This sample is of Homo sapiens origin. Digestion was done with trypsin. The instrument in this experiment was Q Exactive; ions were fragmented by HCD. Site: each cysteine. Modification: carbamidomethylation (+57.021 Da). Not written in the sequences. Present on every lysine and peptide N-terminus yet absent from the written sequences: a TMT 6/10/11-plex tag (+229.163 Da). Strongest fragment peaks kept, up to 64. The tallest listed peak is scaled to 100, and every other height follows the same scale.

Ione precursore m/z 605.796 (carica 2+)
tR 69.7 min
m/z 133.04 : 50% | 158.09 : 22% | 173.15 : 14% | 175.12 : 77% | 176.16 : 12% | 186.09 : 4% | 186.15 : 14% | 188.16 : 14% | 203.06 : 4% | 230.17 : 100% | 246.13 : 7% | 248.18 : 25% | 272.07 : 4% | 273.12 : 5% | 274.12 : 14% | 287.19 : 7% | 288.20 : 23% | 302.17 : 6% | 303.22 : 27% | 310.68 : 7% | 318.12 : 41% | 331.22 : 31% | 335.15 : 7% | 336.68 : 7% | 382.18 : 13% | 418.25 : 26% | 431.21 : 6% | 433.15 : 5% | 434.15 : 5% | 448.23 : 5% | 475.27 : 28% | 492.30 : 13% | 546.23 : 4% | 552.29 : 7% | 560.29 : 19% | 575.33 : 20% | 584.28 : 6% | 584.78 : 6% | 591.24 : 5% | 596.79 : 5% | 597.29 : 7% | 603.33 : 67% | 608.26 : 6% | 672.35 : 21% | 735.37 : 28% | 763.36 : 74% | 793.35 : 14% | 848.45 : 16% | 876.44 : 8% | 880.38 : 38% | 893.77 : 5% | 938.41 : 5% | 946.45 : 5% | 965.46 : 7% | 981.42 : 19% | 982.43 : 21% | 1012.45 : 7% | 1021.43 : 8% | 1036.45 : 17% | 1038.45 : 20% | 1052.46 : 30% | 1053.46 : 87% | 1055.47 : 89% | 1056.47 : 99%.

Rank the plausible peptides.
TSGQCLCR
Match confidence: secure, 99%

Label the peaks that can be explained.
y1 at 175.12; y2 at 335.15; y3 at 448.23; y4 at 608.26; y6 at 793.35; y7 at 880.38; b1 at 331.22; b2 at 418.25; b3 at 475.27; b4 at 603.33; b5 at 763.36; b6 at 876.44; y1-NH3 at 158.09; y2-NH3 at 318.12; y3-NH3 at 431.21; y4-NH3 at 591.24; a1 at 303.22; a4 at 575.33; a5 at 735.37; a6 at 848.45; p-H2O^2 at 596.79; internal-SGQ at 273.12; internal-SGQC at 433.15; internal-CLC at 434.15; Imm-C(cam) at 133.04; whole tag at 230.17

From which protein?
Laminin subunit beta-2 (LAMB2, P55268), residues 846 to 853.

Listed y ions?
y1, y2, y3, y4, y6 and y7.